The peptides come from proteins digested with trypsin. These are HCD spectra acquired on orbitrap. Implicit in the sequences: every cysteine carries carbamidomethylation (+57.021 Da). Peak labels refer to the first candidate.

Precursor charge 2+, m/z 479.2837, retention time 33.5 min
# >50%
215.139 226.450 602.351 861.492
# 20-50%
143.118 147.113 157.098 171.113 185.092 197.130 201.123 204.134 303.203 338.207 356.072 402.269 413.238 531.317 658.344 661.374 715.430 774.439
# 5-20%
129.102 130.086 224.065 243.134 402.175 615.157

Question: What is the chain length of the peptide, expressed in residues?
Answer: Length: 9 residues.

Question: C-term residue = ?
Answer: Lysine (K)

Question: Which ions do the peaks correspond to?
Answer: 602.35 -> y6, 215.14 -> a2, 204.13 -> y2, 715.43 -> y7, 303.20 -> y3, 338.21 -> b3-H2O, 147.11 -> y1, 402.27 -> y4, 531.32 -> y5, 413.24 -> int(LAEV), 157.10 -> int(VG), 243.13 -> b2, 130.09 -> y1-NH3, 129.10 -> y1-H2O

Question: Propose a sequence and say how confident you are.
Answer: ELLAEVVGK (99%)